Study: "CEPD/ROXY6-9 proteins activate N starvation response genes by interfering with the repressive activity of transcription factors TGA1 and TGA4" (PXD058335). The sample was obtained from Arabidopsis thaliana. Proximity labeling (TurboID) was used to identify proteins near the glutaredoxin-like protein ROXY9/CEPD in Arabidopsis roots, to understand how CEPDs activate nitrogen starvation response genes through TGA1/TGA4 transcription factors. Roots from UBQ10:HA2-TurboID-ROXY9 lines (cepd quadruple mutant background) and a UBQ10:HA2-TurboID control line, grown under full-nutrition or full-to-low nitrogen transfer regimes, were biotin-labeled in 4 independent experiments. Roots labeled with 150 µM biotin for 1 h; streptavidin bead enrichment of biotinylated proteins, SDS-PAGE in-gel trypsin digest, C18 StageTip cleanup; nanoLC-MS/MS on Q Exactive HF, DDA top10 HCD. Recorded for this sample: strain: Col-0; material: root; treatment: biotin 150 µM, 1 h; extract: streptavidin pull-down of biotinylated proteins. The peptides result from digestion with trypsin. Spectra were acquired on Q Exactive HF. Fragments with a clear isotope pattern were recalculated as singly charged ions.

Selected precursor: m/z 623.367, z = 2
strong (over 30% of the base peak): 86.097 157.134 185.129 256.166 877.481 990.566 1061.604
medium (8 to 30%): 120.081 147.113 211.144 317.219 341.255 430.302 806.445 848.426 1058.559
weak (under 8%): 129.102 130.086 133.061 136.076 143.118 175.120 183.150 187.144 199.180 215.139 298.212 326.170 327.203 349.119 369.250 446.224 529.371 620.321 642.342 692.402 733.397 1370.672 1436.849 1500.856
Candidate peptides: none found
Neutral mass: 1244.719 Da